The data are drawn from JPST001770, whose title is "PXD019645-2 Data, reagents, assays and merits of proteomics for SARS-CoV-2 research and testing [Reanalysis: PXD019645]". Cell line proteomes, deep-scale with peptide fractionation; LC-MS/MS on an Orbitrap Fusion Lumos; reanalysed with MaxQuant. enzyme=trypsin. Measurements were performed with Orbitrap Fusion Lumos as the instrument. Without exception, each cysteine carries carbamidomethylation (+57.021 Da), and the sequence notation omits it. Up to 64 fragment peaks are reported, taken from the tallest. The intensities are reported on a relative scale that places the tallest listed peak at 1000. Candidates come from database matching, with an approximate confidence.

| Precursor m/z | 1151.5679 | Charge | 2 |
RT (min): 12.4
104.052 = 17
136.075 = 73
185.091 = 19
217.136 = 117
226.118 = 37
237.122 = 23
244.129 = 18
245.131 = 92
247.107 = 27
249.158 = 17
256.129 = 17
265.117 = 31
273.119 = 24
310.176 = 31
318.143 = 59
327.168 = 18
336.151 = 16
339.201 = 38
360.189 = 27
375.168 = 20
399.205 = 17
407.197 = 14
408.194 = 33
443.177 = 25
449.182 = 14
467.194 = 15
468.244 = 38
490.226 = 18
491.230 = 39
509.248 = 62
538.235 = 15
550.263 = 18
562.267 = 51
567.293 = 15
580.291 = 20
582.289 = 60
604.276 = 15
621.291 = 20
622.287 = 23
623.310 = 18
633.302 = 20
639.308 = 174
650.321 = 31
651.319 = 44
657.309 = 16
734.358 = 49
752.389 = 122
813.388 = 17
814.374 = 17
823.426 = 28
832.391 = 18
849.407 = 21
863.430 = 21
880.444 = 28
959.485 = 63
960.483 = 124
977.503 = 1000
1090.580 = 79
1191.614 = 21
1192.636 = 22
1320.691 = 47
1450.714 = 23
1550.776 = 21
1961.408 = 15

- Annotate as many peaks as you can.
  310.176 [y2], 468.244 [y4], 582.289 [y5], 639.308 [y6], 752.389 [y7], 823.426 [y8], 880.444 [y9], 977.503 [y10], 1090.580 [y11], 1191.614 [y12], 1320.691 [y13], 1550.776 [y15], 245.131 [b2], 408.194 [b3], 509.248 [b4], 580.291 [b5], 651.319 [b6], 621.291 [y6-H2O], 622.287 [y6-NH3], 863.430 [y9-NH3], 959.485 [y10-H2O], 960.483 [y10-NH3], 491.230 [b4-H2O], 562.267 [b5-H2O], 633.302 [b6-H2O], 734.358 [b7-H2O], 217.136 [a2], 226.118 [int(PGA)], 237.122 [int(YT-CO)], 244.129 [int(TAA)], 247.107 [int(YT-H2O)], 265.117 [int(YT)], 273.119 [int(NGT)], 339.201 [int(IPGA)], 104.052 [Imm-M], 136.075 [Imm-Y]

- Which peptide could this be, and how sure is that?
  MIYTAATTEETIPGALGNGTYK
P(correct): 0.99
Close rivals: none found

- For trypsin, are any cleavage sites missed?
  It has none.

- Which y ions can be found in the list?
  y2, y4, y5, y6, y7, y8, y9, y10, y11, y12, y13 and y15.

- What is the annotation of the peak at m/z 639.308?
  Identity of m/z 639.308: y6 - the last 6 residues (GNGTYK), charge 1+.